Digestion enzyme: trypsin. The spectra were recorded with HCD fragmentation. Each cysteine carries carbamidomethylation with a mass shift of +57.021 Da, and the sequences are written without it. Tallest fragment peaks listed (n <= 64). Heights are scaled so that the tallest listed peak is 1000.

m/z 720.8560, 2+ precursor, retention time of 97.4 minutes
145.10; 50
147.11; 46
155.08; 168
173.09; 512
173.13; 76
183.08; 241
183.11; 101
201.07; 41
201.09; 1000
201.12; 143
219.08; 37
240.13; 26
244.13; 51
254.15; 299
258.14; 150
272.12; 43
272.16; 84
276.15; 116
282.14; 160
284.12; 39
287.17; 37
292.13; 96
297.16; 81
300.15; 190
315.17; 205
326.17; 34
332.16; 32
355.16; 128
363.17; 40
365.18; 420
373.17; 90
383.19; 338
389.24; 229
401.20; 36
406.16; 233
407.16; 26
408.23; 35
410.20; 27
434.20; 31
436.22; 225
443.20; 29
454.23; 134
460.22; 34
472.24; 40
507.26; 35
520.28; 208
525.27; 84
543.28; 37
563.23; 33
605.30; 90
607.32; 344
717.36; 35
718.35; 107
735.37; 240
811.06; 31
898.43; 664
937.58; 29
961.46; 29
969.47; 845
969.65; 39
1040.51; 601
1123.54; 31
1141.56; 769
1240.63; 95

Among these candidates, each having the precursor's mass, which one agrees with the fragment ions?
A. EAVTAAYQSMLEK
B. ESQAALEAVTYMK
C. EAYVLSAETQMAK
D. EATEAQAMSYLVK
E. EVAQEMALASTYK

Candidate A, EAVTAAYQSMLEK. Counting the matched b and y ions gives 16 for A, 1 for B, 3 for C, 3 for D and 4 for E.

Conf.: 0.99
Interpreted peaks: 147.11: y1 | 173.09: a2 | 173.13: internal VT-CO | 183.08: b2-H2O | 183.11: internal VT-H2O | 201.07: internal SM-H2O | 201.09: b2 | 201.12: internal VT | 219.08: internal SM | 244.13: internal TAA | 258.14: y2-H2O | 272.16: a3 | 276.15: y2 | 282.14: b3-H2O | 292.13: internal YQ | 300.15: b3 | 332.16: internal SML | 363.17: internal AYQ | 383.19: b4-H2O | 389.24: y3 | 401.20: b4 | 434.20: internal AAYQ | 454.23: b5-H2O | 460.22: internal QSML | 472.24: b5 | 520.28: y4 | 525.27: b6-H2O | 543.28: b6 | 607.32: y5 | 717.36: y6-H2O | 718.35: y6-NH3 | 735.37: y6 | 898.43: y7 | 969.47: y8 | 1040.51: y9 | 1123.54: y10-H2O | 1141.56: y10 | 1240.63: y11